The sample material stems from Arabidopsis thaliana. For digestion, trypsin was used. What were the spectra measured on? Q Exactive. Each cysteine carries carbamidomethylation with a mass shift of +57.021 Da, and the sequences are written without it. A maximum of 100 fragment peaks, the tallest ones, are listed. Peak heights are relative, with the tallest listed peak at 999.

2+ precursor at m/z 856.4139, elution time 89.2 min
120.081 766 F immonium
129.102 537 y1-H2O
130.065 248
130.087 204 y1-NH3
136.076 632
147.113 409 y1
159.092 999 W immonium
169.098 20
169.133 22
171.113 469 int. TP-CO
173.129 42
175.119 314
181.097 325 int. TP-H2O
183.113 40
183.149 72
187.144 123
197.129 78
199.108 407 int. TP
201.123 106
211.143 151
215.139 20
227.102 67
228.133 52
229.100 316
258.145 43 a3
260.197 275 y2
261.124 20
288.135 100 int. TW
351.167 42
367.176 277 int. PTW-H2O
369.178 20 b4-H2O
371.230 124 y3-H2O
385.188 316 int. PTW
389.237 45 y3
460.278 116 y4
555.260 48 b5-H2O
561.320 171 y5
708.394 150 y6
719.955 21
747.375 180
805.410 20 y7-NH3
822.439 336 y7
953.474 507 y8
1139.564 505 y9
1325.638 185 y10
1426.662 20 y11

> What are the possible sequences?
STPTWWMNFTAELK
P(correct): 99%

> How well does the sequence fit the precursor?
From the calculated m/z, 856.4111, an error of +3.3 ppm follows.

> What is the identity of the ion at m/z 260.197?
The ion y2 accounts for m/z 260.197: the last 2 residues (LK), charge 1+.

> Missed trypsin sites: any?
There are none.